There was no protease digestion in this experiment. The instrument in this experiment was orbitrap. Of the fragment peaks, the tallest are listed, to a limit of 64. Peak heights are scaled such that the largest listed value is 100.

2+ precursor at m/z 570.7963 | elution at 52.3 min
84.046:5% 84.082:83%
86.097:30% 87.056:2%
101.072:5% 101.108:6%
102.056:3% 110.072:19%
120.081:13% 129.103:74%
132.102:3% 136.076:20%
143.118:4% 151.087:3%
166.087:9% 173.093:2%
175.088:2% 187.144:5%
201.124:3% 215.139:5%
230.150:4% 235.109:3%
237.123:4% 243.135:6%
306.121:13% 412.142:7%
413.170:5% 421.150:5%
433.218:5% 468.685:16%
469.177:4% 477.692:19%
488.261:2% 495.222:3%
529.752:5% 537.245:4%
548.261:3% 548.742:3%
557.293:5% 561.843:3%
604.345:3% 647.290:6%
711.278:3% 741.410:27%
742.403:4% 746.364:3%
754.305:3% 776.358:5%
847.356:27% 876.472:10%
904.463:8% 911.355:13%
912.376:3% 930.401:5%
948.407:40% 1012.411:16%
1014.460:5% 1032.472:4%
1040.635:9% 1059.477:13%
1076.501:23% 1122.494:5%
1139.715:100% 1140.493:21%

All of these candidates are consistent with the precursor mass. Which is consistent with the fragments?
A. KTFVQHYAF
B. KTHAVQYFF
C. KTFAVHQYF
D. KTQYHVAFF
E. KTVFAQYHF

Answer: A

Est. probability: 98%
Peak annotations:
ion	m/z
K-NH3 immonium	84.082
b6	741.410
Y immonium	136.076
H immonium	110.072
F immonium	120.081
a7	876.472
y1	166.087
b7	904.463
a1	101.108
Q-NH3 immonium	84.046
Q immonium	101.072
b2	230.150
y2	237.123
y4	537.245
b5	604.345
b8^2	488.261